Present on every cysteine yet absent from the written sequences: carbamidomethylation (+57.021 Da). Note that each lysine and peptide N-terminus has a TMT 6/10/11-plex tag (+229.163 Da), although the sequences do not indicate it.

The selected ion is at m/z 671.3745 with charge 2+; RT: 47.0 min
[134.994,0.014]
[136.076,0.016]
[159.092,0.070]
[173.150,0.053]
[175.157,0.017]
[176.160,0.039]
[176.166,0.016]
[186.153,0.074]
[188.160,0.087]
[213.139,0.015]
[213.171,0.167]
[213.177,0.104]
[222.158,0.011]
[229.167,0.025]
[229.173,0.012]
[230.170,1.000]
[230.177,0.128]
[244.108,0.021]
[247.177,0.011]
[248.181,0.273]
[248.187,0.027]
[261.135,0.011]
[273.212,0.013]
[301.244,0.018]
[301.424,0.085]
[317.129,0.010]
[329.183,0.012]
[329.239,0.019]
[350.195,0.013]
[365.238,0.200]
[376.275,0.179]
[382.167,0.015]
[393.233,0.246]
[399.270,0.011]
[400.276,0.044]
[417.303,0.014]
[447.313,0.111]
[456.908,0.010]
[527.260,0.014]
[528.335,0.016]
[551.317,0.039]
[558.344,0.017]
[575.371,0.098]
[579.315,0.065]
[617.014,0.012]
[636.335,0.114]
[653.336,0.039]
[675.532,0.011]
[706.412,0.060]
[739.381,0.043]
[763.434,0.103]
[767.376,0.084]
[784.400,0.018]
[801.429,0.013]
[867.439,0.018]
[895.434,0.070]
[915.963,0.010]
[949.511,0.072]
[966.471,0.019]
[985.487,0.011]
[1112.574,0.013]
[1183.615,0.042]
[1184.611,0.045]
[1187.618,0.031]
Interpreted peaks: y1 +K 376.275 | y2 +A 447.313 | y3 +Q 575.371 | y4 +M 706.412 | y5 +G 763.434 | y6 +W 949.511 | b1 +Y 393.233 | b2 +W 579.315 | b3 +G 636.335 | b4 +M 767.376 | b5 +Q 895.434 | b6 +A 966.471 | y3-NH3 558.344 | a1 365.238 | a2 551.317 | a4 739.381 | a5 867.439 | internal GMQ 317.129 | immonium Y 136.076 | immonium W 159.092 | tag ion 230.170
Match: YWGMQAK
Posterior probability: 99%
Monoisotopic mass: 1340.7317 Da
Matched intensity: 62%
Organism: Mus musculus
Precursor neutral mass: 1340.734 Da
Residues whose order the peaks leave open: none

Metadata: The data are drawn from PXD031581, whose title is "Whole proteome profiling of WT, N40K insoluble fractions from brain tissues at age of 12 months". Taxonomy: Mus musculus. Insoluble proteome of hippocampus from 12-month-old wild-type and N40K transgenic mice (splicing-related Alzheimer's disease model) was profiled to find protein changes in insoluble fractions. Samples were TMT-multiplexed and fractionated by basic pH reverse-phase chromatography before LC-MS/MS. Experimental condition: run type: fraction series; material: hippocampus; time: 12 months of age; extract: RIPA-insoluble fraction (8 M urea, 2% SDS); tmt mix: wild type and N40K transgenic; fraction: 32. Proteins were subjected to digestion with trypsin. Recorded with HCD fragmentation (instrument: Q Exactive HF).